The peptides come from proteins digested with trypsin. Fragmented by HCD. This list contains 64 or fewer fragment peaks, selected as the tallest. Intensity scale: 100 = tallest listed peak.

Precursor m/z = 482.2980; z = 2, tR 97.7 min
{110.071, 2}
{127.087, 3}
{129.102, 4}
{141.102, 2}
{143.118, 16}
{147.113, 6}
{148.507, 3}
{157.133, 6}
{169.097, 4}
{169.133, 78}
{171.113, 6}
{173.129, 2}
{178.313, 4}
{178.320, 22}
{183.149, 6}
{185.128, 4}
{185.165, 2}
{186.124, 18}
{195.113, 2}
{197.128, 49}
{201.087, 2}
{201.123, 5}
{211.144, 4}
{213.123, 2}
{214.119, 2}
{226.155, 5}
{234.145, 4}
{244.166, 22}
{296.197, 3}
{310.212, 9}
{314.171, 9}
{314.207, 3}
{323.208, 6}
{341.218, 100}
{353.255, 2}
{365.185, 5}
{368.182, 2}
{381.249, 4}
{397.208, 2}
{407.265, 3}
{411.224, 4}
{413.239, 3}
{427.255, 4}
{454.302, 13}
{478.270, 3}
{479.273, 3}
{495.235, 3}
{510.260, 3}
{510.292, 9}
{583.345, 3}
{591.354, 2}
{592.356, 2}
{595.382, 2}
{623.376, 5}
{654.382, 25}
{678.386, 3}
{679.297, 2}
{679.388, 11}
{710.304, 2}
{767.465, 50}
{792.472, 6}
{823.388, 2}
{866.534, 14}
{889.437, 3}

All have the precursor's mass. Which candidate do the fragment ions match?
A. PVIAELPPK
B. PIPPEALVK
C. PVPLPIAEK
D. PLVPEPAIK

Option A. Per candidate, the matched b and y ions number 13 for A, 3 for B, 5 for C and 6 for D.

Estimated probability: 99%
Labelled peaks: {"y3": 341.218, "a2": 169.133, "y7": 767.465, "b2": 197.128, "y6": 654.382, "y2": 244.166, "y8": 866.534, "y4": 454.302, "IAE internal": 314.171, "b5": 510.292, "b3": 310.212, "y3-H2O": 323.208, "LP-CO internal": 183.149, "y1": 147.113, "IA-CO internal": 157.133, "b6": 623.376, "y2-H2O": 226.155, "LP internal": 211.144, "IA internal": 185.128, "y1-H2O": 129.102, "AELP internal": 411.224, "IAEL internal": 427.255, "b4": 381.249, "y5": 583.345, "VIAE internal": 413.239, "a6": 595.382, "AE internal": 201.087, "PP internal": 195.113, "a4": 353.255}